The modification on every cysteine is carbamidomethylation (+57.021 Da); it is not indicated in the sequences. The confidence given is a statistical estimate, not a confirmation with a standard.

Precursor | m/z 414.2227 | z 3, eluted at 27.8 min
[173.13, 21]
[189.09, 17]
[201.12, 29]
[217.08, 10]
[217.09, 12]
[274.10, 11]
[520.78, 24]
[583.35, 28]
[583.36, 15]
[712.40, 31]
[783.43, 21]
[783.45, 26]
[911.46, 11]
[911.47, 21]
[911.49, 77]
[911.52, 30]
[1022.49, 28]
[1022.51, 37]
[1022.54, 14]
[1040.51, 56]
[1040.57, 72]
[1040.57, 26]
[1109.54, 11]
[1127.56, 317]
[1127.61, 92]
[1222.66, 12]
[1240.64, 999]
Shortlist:
1. ISEGAAESLHVK | 0.99
Formula: C53H89N15O19; Monoisotopic mass: 1239.6459 Da; Error: +0.3 ppm; Bond coverage: 6 of 11; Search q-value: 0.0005
Identified fragments: 583.36 [y5]; 712.40 [y6 +E]; 783.43 [y7 +A]; 911.49 [y9 +GA]; 520.78 [y10++ +E]; 1127.56 [y11 +S]; 201.12 [b2 +IS]; 1022.54 [y10-H2O]; 1109.54 [y11-H2O]; 173.13 [a2]; 1240.64 [precursor]; 274.10 [int. SEG]

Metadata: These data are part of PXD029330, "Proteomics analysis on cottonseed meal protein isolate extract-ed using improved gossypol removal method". Species: Gossypium hirsutum. Conditions of this sample: material: cottonseed meal protein isolate; treatment: gossypol removal (phosphoric acid in ethanol). Enzymatic digestion was performed using trypsin. The mass spectrometer used for acquisition was TripleTOF 6600.